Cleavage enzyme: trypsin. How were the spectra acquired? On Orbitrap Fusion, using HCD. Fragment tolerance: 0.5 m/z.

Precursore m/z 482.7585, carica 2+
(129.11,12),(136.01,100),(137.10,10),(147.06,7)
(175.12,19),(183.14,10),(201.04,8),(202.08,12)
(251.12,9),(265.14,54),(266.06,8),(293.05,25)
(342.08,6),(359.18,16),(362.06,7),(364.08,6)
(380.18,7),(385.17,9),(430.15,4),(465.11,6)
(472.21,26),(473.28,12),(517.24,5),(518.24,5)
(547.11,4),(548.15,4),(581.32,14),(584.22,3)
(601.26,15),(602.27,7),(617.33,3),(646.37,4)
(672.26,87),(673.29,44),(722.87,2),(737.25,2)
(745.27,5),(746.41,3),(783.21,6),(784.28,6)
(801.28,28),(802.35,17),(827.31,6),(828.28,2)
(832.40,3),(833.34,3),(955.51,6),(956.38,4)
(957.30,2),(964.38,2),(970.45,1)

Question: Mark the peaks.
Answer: 672.26: y6; 265.14: a2; 673.29: y6 13C; 801.28: y7; 472.21: y4; 293.05: b2; 175.12: y1; 802.35: y7 13C; 359.18: y3; 601.26: y5; 602.27: y5 13C; 342.08: y3-NH3; 364.08: b3; 465.11: a4; 584.22: y5-NH3

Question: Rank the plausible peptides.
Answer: YEAELAIR
How sure: near certain
Competing matches: none close

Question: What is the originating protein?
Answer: Keratin, type I cytoskeletal 18-B (krt18-b, Q7SY65), residues 170 to 177; the same sequence is also encoded elsewhere (other genes: 1).

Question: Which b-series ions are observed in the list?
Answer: b2 and b3.

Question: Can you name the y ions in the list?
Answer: y1, y3, y4, y5, y6 and y7.